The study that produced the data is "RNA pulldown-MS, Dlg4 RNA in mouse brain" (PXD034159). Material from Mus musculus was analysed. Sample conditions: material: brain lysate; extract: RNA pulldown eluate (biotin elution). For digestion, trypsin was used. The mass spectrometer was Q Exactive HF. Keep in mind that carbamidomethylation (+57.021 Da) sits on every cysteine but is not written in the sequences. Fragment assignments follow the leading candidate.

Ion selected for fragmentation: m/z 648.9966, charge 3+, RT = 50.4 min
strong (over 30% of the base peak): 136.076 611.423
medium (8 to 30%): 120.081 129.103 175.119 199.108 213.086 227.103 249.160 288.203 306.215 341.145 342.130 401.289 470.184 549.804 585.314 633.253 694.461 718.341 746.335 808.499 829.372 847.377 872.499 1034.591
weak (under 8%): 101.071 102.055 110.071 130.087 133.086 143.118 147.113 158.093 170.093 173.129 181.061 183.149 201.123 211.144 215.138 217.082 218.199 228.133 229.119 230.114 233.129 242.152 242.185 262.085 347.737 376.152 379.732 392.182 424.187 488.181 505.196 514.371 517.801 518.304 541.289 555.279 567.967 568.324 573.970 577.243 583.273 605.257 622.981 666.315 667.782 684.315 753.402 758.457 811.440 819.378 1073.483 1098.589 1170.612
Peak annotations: {"y1 +R": 175.119, "y2 +L": 288.203, "y3 +I": 401.289, "y4 +L": 514.371, "y5 +P": 611.423, "y5^2+": 306.215, "y6 +M[Oxidation]": 758.457, "y6^2+": 379.732, "y7 +N": 872.499, "y9 +PE": 1098.589, "y9^2+": 549.804, "b3 +YPD": 376.152, "b4 +E": 505.196, "b5 +Q": 633.253, "b6 +L": 746.335, "b7 +T": 847.377, "b9 +PE": 1073.483, "y1-NH3": 158.093, "y6-CH4SO": 694.461, "y6-CH4SO^2+": 347.737, "y7-CH4SO": 808.499, "y9-CH4SO^2+": 517.801, "y9-NH3^2+": 541.289, "b7-H2O": 829.372, "a2": 233.129, "a5": 605.257, "a6": 718.341, "internal PL-CO": 183.149, "internal TP": 199.108, "internal PL": 211.144, "internal PD": 213.086, "internal LT": 215.138, "internal PE": 227.103, "internal QL": 242.152, "internal NM[Oxidation]": 262.085, "internal PEN": 341.145, "internal PDE": 342.130, "internal PDEQ": 470.184, "internal PENM[Oxidation]": 488.181, "internal PDEQL": 583.273, "internal PDEQLT": 684.315, "imm(Q)": 101.071, "imm(E)": 102.055, "imm(Y)": 136.076, "y9-CH4SO^2+ isotope": 518.304}
ID: YPDEQLTPENM[Oxidation]PLILR (high)
PTMs: oxidation on M11 | Molecular formula: C86H137N21O28S | Monoisotopic mass: 1943.9663 Da | Precursor mass error: +0.9 ppm | Intensity explained: 76% | Cleavages seen: 12 of 15 | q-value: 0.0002 | Residues the ladder does not order: Y1-D3, P8-E9